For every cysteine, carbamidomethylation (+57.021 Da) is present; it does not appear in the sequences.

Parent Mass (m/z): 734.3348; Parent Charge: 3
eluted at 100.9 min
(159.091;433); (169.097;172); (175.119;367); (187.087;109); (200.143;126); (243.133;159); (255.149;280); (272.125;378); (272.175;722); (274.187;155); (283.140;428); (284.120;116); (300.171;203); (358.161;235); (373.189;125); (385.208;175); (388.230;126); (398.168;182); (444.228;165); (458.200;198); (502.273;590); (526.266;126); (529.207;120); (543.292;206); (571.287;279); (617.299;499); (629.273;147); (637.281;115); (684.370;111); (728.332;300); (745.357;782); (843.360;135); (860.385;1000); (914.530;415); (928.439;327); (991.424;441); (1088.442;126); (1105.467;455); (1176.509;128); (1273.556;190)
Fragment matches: 175.12 = y1 +R | 274.19 = y2 +V | 388.23 = y3 +N | 502.27 = y4 +N | 617.30 = y5 +D | 745.36 = y6 +Q | 860.39 = y7 +D | 991.42 = y8 +M | 1105.47 = y9 +N | 1176.51 = y10 +A | 1273.56 = y11 +P | 637.28 = y11++ | 300.17 = b2 +WI | 571.29 = b5 +DGV | 684.37 = b6 +L | 928.44 = b8 +ED | 843.36 = y7-NH3 | 1088.44 = y9-NH3 | 272.18 = a2 | 543.29 = a5 | 728.33 = prec-H2O+++ | 169.10 = int. PA | 243.13 = int. LE | 272.13 = int. DGV | 283.14 = int. PAN | 358.16 = int. LED | 385.21 = int. IDGV | 398.17 = int. DPAN | 529.21 = int. PANMD | 159.09 = imm(W)
Proposed sequence: WIDGVLEDPANMDQDNNVR, probability 0.99
Explained intensity: 84%
Bonds covered: 14 of 18
Taxon: Ruegeria pomeroyi
Precursor neutral mass: 2199.983 Da

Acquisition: Species in the dataset: Alteromonas macleodii and Ruegeria pomeroyi DSS-3. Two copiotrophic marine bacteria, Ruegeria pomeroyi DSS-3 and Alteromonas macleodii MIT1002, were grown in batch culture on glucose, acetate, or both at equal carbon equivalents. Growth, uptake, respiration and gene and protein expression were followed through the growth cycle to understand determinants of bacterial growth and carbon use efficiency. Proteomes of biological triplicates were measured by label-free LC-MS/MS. Sample conditions: strain: DSS-3; material: cells; medium: glucose + acetate. Cleavage enzyme: trypsin. Which instrument? Orbitrap Fusion.